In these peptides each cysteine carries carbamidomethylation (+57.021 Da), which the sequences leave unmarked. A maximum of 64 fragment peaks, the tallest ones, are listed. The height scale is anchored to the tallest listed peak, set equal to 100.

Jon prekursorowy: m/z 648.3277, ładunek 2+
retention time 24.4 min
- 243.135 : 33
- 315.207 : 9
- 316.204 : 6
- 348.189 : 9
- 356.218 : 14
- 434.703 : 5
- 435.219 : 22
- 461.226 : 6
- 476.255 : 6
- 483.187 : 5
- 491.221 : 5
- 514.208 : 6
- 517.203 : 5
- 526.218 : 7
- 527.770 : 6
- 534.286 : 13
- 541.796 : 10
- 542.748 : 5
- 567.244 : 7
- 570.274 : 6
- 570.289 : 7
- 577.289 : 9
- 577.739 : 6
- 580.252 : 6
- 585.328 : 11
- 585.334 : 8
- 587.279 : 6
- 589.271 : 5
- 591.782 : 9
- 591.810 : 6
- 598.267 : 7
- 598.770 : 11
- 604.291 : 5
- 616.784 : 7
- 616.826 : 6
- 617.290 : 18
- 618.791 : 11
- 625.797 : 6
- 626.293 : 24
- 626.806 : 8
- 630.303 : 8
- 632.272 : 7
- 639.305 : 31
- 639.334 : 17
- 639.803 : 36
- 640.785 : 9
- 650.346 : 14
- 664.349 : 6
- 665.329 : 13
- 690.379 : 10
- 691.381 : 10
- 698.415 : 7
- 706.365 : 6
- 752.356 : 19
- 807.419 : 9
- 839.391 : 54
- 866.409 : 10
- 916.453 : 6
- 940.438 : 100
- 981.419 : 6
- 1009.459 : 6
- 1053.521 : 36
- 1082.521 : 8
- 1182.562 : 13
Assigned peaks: 348.19 -> y3, 435.22 -> y4, 534.29 -> y5, 665.33 -> y6, 752.36 -> y7, 839.39 -> y8, 940.44 -> y9, 1053.52 -> y10, 1182.56 -> y11, 591.78 -> y11(2+), 243.14 -> b2, 356.22 -> b3
Candidate: IEITSSMVSSNK
Match confidence: 99%
Modified residues: none
Chemical formula: C53H94N14O21S
Theoretical neutral mass: 1294.6439 Da
Bonds covered: 9 of 11
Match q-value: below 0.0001

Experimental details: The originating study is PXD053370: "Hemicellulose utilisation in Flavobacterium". Species of origin: Flavobacterium sp. F52. The protein sample was treated with trypsin for digestion. Spectra were acquired on Orbitrap Fusion.